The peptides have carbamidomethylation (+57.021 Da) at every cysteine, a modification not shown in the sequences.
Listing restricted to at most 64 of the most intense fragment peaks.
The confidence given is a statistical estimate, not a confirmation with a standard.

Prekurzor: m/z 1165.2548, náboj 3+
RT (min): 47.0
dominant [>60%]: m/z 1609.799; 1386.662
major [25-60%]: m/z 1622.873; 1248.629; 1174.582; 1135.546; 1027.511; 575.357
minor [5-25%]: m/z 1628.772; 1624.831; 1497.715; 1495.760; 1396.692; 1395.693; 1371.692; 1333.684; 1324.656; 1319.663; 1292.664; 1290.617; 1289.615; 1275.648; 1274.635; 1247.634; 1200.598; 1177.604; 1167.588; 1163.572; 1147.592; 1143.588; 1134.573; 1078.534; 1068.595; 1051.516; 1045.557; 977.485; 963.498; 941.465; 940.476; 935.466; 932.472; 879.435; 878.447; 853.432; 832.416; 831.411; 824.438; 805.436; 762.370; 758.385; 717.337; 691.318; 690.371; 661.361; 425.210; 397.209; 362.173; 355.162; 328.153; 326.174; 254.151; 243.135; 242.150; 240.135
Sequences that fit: {"EKGTILYGTPTMFVDVLNQPDFSSYDLSSIR": "highly likely, 90%"}
Mods: none
Molecular formula: C157H241N37O51S
Monoisotopic mass: 3492.7123 Da
From protein: Medium-chain acyl-CoA ligase ACSF2, mitochondrial (ACSF2, H0VND1)
Taxon: Cavia porcellus
Order not shown by the fragments: E1-Y7, G8-T9, P10-M12, F13-L17, N18-Q19, L27-R31
Matched peaks: 240.135 b2-H2O; 362.173 internal FVD; 575.357 y5; 690.371 y6; 691.318 internal PTMFVD; 805.436 b7; 853.432 y7; 940.476 y8; 963.498 b9; 1027.511 y9; 1045.557 b19-H2O^2; 1143.588 b11-H2O; 1174.582 y10; 1274.635 b12-H2O; 1275.648 b12-NH3; 1289.615 y11; 1290.617 y11 M+1; 1292.664 b12; 1386.662 y12; 1497.715 y13-NH3; 1609.799 y29-H2O^2; 1628.772 y14

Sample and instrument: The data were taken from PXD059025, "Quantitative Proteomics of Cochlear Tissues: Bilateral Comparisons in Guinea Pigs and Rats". Species listed for the study: Rattus norvegicus and Cavia porcellus. Experimental condition: run type: fraction series; material: cochlea (whole tissue); health: healthy; extract: SDS-PAGE in-gel trypsin digest; fraction: gel slice 4. Cleaved with trypsin. For these measurements the instrument was Q Exactive and fragmentation was done by HCD.